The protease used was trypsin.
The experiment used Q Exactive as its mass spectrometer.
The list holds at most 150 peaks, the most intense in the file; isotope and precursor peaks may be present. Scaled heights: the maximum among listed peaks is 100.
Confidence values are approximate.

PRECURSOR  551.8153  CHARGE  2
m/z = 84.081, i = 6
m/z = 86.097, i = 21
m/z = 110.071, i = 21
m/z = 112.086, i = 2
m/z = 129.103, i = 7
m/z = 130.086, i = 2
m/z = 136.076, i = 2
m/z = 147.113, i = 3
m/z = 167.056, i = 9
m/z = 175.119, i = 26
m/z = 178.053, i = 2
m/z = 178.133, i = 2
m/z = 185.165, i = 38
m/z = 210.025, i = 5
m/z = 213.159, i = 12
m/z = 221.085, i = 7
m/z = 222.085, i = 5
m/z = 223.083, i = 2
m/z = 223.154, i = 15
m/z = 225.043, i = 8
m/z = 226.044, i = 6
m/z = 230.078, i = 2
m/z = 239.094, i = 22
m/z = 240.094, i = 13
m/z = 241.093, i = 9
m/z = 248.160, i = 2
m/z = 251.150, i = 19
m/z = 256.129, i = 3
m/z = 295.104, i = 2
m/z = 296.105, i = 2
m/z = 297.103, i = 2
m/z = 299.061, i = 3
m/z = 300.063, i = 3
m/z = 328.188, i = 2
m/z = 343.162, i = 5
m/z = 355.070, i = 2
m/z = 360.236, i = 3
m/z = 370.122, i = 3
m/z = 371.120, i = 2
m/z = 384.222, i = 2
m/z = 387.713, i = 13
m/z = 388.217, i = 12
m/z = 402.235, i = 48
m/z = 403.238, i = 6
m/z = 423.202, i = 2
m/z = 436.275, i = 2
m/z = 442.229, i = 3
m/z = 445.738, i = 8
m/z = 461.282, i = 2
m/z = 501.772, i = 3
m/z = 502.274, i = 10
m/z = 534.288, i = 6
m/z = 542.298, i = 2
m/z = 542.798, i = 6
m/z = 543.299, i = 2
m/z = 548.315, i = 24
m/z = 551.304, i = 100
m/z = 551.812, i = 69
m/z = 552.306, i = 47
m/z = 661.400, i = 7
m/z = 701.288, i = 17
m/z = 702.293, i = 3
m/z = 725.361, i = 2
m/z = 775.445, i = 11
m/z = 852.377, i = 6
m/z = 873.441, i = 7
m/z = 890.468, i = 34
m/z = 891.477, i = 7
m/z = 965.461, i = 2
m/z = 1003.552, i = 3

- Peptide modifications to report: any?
  None.

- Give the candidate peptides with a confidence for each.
  VLDNLSTGKR (0.99)

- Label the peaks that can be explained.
  175.119  y1
360.236  y3
461.282  y4
548.315  y5
661.400  y6
775.445  y7
890.468  y8
445.738  y8 2+
1003.552  y9
213.159  b2
328.188  b3
442.229  b4
873.441  y8-NH3
185.165  a2
551.812  precursor 2+
230.078  internal DN
343.162  internal LDN
84.081  imm(K-NH3)
86.097  imm(L/I)
112.086  imm(R-NH3)
891.477  y8 isotope
Likely also present: HLGDYDPGTK (2+, m/z 551.76): y1 147.113, y2 248.160, b2 251.150, y4 402.235, b4 423.202, b6 701.288, y8 852.377, y9 965.461